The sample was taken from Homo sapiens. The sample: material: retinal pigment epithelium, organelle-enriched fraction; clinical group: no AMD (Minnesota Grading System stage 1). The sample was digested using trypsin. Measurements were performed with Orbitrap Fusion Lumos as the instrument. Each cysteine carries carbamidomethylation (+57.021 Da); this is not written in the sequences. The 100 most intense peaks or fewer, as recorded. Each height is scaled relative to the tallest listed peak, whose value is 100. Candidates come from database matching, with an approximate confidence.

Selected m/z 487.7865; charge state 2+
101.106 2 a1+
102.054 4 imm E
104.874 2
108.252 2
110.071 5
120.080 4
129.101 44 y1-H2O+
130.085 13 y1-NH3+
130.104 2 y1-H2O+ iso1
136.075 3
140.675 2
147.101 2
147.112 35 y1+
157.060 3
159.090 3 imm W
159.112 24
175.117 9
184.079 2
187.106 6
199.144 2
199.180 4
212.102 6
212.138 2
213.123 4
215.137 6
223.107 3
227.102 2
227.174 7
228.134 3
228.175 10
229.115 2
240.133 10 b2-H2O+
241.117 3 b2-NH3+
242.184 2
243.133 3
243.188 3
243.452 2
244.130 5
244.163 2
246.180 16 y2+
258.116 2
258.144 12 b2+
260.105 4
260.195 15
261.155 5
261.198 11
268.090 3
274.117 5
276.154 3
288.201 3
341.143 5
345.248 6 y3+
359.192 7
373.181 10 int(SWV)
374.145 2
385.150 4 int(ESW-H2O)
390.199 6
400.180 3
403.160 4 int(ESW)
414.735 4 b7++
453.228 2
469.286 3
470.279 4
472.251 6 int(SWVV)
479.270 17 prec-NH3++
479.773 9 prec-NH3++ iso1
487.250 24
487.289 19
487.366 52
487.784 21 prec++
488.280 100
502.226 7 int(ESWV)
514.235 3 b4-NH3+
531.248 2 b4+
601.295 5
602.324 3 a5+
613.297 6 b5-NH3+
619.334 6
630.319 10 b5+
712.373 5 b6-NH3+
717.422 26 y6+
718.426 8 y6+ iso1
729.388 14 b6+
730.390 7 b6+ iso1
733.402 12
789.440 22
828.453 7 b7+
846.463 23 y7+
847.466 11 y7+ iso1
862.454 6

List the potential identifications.
KESWVVVK
Estimated probability: 99%

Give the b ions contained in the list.
b2, b4, b5, b6 and b7.

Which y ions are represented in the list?
y1, y2, y3, y6 and y7.

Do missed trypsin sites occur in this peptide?
Uncut after K1; total 1.